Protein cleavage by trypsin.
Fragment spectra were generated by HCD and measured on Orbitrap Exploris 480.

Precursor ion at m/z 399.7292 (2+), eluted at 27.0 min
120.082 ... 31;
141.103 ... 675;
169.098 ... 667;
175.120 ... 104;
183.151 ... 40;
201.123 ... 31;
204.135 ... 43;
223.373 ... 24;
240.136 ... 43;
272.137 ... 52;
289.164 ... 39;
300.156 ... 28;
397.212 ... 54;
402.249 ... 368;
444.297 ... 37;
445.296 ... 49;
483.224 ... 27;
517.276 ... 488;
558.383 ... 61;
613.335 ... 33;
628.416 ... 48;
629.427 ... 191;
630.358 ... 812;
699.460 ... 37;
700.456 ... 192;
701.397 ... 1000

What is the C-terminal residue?
Arginine (R)

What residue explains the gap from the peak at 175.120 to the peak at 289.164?
Measured gap 114.044 versus residue mass 114.043: a match to asparagine (N).

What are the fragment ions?
| m/z | ion |
|---|---|
| 175.12 | y(1) +R |
| 289.16 | y(2) +N |
| 402.25 | y(3) +I |
| 517.28 | y(4) +D |
| 630.36 | y(5) +I |
| 701.40 | y(6) +A |
| 169.10 | b(2) +PA |
| 397.21 | b(4) +ID |
| 272.14 | y(2)-NH3 |
| 613.34 | y(5)-NH3 |
| 141.10 | a(2) |
| 300.16 | int. AID |

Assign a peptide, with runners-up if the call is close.
1. PAIDINR (confidence 99%)

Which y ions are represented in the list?
y1, y2, y3, y4, y5 and y6.

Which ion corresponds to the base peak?
The signal at m/z 701.397 is annotated y(6): the last 6 residues (AIDINR), charge 1+.

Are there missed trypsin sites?
The peptide contains none.